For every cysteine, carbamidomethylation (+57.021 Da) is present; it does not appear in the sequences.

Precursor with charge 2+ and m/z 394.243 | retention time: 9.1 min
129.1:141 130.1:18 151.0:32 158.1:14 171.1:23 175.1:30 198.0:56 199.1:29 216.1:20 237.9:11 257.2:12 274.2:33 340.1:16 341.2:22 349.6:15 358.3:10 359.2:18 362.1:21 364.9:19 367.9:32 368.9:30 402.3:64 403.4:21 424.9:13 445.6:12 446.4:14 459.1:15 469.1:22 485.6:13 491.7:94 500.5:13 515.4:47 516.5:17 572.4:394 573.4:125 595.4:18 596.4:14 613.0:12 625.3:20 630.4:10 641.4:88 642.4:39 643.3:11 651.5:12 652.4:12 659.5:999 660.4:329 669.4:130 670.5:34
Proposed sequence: KSGIQVR [very strong, 99%]
Formula: C33H62N12O10
Calculated monoisotopic mass: 786.4712 Da
Intensity explained: 68%
Bond coverage: 6 of 6
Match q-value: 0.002
Source protein: Serine protease 1 (PRSS1, P00760)
Position in protein: 66-72
Taxon: Bos taurus
Stretches of unproven order: none
Fragment assignments: 175.1 -> y1, 216.1 -> b2, 274.2 -> y2, 402.3 -> y3, 403.4 -> y3 M+1, 515.4 -> y4, 516.5 -> y4 M+1, 572.4 -> y5, 573.4 -> y5 M+1, 641.4 -> y6-H2O, 659.5 -> y6, 660.4 -> y6 M+1

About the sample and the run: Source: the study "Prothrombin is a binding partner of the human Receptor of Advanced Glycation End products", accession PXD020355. The origin of the sample is Homo sapiens. Sample details: material: plasma; extract: pull-down eluate, SDS-PAGE gel band, trypsin and chymotrypsin in-gel digest; fraction: gel spot 18. Digestion was done with chymotrypsin. Which instrument and fragmentation? LTQ Orbitrap and CID. Fragments were measured at unit resolution, so match them within 0.5 m/z.